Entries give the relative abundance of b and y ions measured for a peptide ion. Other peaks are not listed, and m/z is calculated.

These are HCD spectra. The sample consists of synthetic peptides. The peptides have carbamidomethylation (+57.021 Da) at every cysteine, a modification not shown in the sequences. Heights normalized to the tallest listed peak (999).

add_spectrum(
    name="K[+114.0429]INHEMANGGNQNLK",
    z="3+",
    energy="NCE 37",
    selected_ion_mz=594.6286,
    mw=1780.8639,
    mz=[147.113,260.197,304.169,368.690,374.240,470.272,502.298,607.331,616.341,673.363,730.384,736.374,844.427,867.414,915.464,938.451,1046.505],
    relInt=[759,330,220,450,490,200,220,360,370,460,999,609,819,310,430,340,210],
    annotation=["y1","y2","b4++","b5++","y3","b3","y4","b4","y5","y6","y7","b5","y8","b6","y9","b7","y10"]
)

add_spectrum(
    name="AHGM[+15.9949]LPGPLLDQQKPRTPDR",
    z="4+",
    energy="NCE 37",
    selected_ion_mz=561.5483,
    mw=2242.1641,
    mz=[175.119,209.103,266.125,312.152,340.663,371.204,387.199,389.189,413.160,414.218,435.251,445.731,488.246,499.281,521.958,526.244,563.310,573.316,620.823,623.297,677.365,680.318,733.907,741.400,782.434,810.944,859.471,890.455],
    relInt=[749,280,140,100,120,70,80,50,320,30,70,30,50,80,170,649,819,80,739,20,999,749,589,50,310,410,150,80],
    annotation=["y1","b2","b3","b6++","b7++","y6++","y3","b8++","b4","y10+++","y7++","b9++","y4","y8++","y13+++","b5","y9++","y15+++","y10++","b6","y11++","b7","y12++","y6","y13++","y14++","y15++","b9"]
)

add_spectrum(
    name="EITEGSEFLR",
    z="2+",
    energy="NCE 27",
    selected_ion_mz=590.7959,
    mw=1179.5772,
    mz=[175.119,243.134,288.203,326.177,344.182,419.209,435.271,469.733,473.224,526.275,564.314,651.346,708.367,837.410,938.458],
    relInt=[80,200,60,240,40,10,120,170,10,10,100,170,999,400,989],
    annotation=["y1","b2","y2","y5++","b3","y7++","y3","y8++","b4","y9++","y4","y5","y6","y7","y8"]
)

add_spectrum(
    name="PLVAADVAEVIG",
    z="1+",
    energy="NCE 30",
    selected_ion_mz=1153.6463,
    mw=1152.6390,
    mz=[211.144,310.213,381.250,452.287,567.314,666.382,737.419,866.462,965.530],
    relInt=[330,450,360,240,999,440,280,589,200],
    annotation=["b2","b3","b4","b5","b6","b7","b8","b9","b10"]
)

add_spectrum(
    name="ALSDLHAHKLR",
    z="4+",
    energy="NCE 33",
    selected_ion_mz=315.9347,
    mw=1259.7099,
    mz=[175.119,185.128,254.489,277.182,288.203,292.184,312.701,381.230,416.298,437.772,495.286,538.802,553.357,624.394,761.453],
    relInt=[701,88,70,228,438,53,175,999,403,210,105,88,614,876,175],
    annotation=["y1","b2","y6+++","y4++","y2","y7+++","y5++","y6++","y3","y7++","y8++","y9++","y4","y5","y6"]
)

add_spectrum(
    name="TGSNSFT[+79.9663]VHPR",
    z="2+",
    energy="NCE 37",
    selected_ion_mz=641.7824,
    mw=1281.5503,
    mz=[159.076,175.119,246.108,272.172,409.231,508.299,519.232,923.414],
    relInt=[390,300,80,999,629,300,30,40],
    annotation=["b2","y1","b3","y2","y3","y4","y8++","y7"]
)

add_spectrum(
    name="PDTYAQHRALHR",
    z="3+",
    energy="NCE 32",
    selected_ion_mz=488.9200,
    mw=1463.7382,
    mz=[175.119,213.087,312.178,314.135,395.233,459.262,494.781,496.299,576.313,626.837,645.821,684.350],
    relInt=[190,170,10,50,30,40,170,40,220,779,20,999],
    annotation=["y1","b2","y2","b3","y6++","y7++","y8++","y4","y9++","y10++","b11++","y11++"]
)

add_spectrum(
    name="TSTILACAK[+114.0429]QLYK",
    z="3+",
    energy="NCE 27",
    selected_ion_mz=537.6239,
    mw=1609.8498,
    mz=[147.113,189.087,290.135,310.176,397.232,403.219,423.260,432.751,512.766,516.303,548.284,551.319,587.340,594.806,604.826,661.368,711.892,755.408,793.457,864.494,1024.524,1095.562,1208.646],
    relInt=[270,460,60,380,50,50,140,60,360,40,480,240,20,20,999,410,629,200,280,310,380,420,220],
    annotation=["y1","b2","b3","y2","y5++","b4","y3","y6++","y7++","b5","y8++","y4","b6","b10++","y9++","y10++","y11++","y12++","y5","y6","y7","y8","y9"]
)

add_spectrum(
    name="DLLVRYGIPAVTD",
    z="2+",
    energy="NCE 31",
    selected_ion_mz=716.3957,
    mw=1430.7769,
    mz=[134.045,229.118,235.092,334.161,342.202,409.232,441.271,465.774,502.251,514.300,549.819,597.372,599.353,615.335,649.877,760.435,817.457,930.541,991.521,1090.589,1098.631,1197.699,1203.673],
    relInt=[40,120,659,80,70,10,20,40,500,100,40,60,20,20,30,20,90,999,50,50,420,410,20],
    annotation=["y1","b2","y2","y3","b3","b7++","b4","b8++","y5","b9++","b10++","b5","b11++","y6","b12++","b6","b7","b8","y9","y10","b10","b11","y11"]
)

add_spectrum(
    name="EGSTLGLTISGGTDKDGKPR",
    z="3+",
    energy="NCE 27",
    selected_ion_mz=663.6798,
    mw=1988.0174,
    mz=[187.071,274.103,375.151,457.288,488.235,515.767,559.283,615.826,658.341,666.349,722.891,751.402,807.944,858.468,901.984,930.495,1117.560],
    relInt=[20,20,20,20,20,20,110,90,70,310,110,999,180,70,50,20,30],
    annotation=["b2","b3","b4","y4","b5","y10++","y11++","y12++","b7","y13++","y14++","y15++","y16++","y17++","y18++","y19++","y11"]
)